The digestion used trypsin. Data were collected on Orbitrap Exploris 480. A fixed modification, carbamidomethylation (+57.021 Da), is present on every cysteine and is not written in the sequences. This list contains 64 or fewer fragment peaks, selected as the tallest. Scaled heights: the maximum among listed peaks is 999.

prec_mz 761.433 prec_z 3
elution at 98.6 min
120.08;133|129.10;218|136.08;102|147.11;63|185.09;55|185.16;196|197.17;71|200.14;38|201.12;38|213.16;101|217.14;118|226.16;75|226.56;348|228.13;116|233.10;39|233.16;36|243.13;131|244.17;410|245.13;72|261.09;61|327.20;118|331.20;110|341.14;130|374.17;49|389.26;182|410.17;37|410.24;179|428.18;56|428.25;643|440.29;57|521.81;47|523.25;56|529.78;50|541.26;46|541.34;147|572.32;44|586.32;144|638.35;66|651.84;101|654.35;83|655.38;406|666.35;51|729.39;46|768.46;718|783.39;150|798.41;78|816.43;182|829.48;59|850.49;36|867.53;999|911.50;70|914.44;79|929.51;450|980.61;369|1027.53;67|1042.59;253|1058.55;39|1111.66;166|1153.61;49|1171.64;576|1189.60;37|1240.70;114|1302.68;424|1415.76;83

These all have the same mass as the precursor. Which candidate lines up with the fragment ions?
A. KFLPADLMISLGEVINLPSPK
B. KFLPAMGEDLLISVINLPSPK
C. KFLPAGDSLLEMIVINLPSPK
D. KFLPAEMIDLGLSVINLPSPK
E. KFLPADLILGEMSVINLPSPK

C, KFLPAGDSLLEMIVINLPSPK. The matched b and y ions number 10 for A, 10 for B, 21 for C, 10 for D and 10 for E.

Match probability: 99%
Ions assigned: 867.53 y8+ | 768.46 y7+ | 428.25 y4+ | 1171.64 b11+ | 929.51 b9+ | 1302.68 b12+ | 244.17 y2+ | 655.38 y6+ | 980.61 y9+ | 1042.59 b10+ | 129.10 y1-H2O+ | 185.16 int IV-CO | 389.26 b3+ | 816.43 b8+ | 410.24 y4-H2O+ | 1111.66 y10+ | 586.32 b11++ | 120.08 imm(F) | 243.13 int LE | 217.14 int MI-CO | 327.20 int VIN | 228.13 int IN | 1240.70 y11+ | 331.20 y3+ | 651.84 b12++ | 213.16 int IV | 1415.76 b13+ | 798.41 b8-H2O+ | 226.16 y2-H2O+ | 245.13 int MI | 911.50 b9-H2O+ | 638.35 y6-NH3+ | 147.11 y1+ | 261.09 int EM | 440.29 int IVIN | 428.18 int PAGDS | 185.09 int PS | 374.17 int LEM | 521.81 b10++ | 729.39 b7+ | 233.10 int EM-CO | 200.14 int IN-CO | 201.12 int SL